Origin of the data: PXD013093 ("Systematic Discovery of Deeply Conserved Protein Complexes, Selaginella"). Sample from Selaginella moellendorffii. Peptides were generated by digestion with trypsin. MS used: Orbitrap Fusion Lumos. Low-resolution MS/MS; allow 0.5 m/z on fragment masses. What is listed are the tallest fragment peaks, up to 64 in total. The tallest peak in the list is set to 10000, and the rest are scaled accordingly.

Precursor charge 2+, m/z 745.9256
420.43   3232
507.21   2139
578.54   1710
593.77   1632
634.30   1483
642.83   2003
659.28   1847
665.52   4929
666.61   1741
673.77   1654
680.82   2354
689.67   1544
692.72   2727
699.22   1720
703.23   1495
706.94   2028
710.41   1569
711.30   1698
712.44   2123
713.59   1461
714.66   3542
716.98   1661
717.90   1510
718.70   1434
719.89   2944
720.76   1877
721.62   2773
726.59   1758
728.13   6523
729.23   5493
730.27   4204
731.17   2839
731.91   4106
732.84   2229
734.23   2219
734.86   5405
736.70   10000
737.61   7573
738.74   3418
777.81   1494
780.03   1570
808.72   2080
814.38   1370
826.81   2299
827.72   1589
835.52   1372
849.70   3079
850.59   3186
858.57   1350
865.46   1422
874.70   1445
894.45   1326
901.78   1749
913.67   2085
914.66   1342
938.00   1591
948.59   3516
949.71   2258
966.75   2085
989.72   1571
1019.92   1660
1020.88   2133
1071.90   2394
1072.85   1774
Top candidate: LSSALAVLASASSVSK
Estimated probability: 0.99
Mods: none; Share of listed intensity explained: 30%; Backbone bonds with an ion: 8 of 15; Order taken from the database: S2-L5, A11-S12, S13-K16
Fragment assignments: y(4) (420.43), y(6) (578.54), y(7) (665.52), y(7) 13C (666.61), y(15)^2 (689.67), y(8) (736.70), b(9)-H2O (808.72), b(9) (826.81), y(9) (849.70), b(10) (913.67), b(10) 13C (914.66), y(10) (948.59), y(10) 13C (949.71), b(11)-H2O (966.75), y(11) (1019.92), b(12) (1071.90), b(12) 13C (1072.85)